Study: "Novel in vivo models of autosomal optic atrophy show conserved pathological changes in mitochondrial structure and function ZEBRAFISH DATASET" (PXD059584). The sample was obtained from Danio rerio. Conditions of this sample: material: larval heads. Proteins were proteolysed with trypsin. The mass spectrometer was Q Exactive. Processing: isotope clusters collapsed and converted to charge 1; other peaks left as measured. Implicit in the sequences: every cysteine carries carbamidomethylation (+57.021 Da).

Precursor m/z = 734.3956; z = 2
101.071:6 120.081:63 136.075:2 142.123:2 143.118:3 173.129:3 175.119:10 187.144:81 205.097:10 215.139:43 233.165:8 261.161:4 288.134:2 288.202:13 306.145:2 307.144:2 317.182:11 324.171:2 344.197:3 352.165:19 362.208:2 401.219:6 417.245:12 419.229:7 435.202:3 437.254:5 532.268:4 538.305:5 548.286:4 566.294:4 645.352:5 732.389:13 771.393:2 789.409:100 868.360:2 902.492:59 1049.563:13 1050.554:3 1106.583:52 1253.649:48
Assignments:
y7+ 789.409
a2+ 187.144
imm F 120.081
y8+ 902.492
y10+ 1106.583
y11+ 1253.649
b2+ 215.139
int(FGF) 352.165
y9+ 1049.563
y6+ 732.389
y2+ 288.202
y3+ 417.245
y1+ 175.119
int(FG) 205.097
int(LF-CO) 233.165
b4+ 419.229
b4-H2O+ 401.219
y5+ 645.352
a5+ 538.305
b5-H2O+ 548.286
b5+ 566.294
y4+ 532.268
int(LF) 261.161
b3-H2O+ 344.197
b3+ 362.208
y7-H2O+ 771.393
Match: TLFGFIGSIDELR
Estimated confidence: 99%
PTMs: none | Molecular formula: C68H106N16O20 | Theoretical neutral mass: 1466.7769 Da | Mass error: -0.2 ppm | Intensity explained: 92% | Bonds covered: 11 of 12 | Species: Danio rerio | Measured neutral mass: 1466.777 Da | Stretches of unproven order: T1-L2